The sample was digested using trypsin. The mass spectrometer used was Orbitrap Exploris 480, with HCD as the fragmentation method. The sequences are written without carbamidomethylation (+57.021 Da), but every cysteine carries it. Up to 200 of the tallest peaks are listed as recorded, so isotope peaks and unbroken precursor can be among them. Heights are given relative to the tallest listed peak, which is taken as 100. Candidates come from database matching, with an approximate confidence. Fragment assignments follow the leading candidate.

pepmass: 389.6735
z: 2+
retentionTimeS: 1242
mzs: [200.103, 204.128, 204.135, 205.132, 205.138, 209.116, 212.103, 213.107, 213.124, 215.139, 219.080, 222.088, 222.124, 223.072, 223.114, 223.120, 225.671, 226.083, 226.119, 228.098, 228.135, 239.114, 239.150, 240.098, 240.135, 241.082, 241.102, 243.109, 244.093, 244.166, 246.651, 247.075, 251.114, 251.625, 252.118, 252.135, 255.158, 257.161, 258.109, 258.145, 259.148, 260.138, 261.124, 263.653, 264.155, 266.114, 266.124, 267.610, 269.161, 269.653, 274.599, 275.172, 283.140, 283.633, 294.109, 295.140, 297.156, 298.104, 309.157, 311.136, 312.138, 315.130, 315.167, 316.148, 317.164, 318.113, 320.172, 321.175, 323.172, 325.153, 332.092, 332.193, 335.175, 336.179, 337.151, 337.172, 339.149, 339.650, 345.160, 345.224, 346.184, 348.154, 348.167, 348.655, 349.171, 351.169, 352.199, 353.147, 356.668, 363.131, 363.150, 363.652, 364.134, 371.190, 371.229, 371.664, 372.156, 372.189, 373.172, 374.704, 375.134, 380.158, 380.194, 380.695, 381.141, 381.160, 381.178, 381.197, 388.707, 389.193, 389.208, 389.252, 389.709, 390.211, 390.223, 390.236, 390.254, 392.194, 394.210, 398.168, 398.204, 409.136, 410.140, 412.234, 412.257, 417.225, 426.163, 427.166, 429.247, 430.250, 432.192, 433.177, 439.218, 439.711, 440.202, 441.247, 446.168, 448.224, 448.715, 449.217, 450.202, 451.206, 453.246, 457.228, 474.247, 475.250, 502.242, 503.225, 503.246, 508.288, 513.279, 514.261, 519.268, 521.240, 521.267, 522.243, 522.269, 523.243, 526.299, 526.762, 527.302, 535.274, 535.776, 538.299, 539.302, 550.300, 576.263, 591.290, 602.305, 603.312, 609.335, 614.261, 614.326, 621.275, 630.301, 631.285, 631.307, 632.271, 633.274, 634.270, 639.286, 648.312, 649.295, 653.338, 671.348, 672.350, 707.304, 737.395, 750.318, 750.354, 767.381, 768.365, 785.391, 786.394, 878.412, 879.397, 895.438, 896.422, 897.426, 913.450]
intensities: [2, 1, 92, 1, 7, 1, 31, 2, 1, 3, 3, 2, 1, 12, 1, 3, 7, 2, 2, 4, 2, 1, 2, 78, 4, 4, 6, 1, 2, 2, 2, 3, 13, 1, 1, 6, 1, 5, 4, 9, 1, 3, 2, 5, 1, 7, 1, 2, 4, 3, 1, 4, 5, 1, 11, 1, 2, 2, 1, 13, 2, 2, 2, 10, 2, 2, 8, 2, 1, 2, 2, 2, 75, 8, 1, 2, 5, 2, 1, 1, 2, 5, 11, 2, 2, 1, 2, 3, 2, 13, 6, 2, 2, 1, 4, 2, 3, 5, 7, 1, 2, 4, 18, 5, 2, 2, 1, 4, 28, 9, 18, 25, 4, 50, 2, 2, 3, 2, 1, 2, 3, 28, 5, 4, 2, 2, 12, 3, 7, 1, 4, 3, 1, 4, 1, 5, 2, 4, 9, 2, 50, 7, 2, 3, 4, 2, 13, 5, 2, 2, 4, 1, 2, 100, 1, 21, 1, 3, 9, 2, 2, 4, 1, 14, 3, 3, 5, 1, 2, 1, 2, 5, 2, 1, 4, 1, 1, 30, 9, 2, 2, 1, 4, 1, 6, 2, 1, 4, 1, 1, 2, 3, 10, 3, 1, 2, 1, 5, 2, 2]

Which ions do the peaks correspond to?
200.103 -> internal-QA, 204.135 -> y2, 205.138 -> y2 M+1, 219.080 -> internal-DM-CO, 240.098 -> b2-H2O, 241.082 -> b2-NH3, 241.102 -> b2-H2O M+1, 247.075 -> internal-DM, 258.109 -> b2, 261.124 -> y5(2+), 311.136 -> b3-H2O, 312.138 -> b3-H2O M+1, 315.130 -> internal-QAD, 316.148 -> y6-H2O(2+), 317.164 -> y3-H2O, 325.153 -> y6(2+), 335.175 -> y3, 336.179 -> y3 M+1, 375.134 -> internal-ADMG, 426.163 -> b4-H2O, 427.166 -> b4-H2O M+1, 432.192 -> y4-H2O, 433.177 -> y4-NH3, 446.168 -> internal-QADM, 450.202 -> y4, 451.206 -> y4 M+1, 503.225 -> y5-H2O, 521.240 -> y5, 522.243 -> y5 M+1, 523.243 -> y5 M+2, 631.285 -> y6-H2O, 632.271 -> y6-NH3, 633.274 -> y6-NH3 M+1, 649.295 -> y6

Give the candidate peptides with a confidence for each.
EQADMGK
Match confidence: high
Lower-ranked matches: none in contention
Likely co-fragmented peptide: AMDEQGK/2 at m/z 389.67, with 318.113 -> b3, 332.193 -> y3, 576.263 -> y5, 707.304 -> y6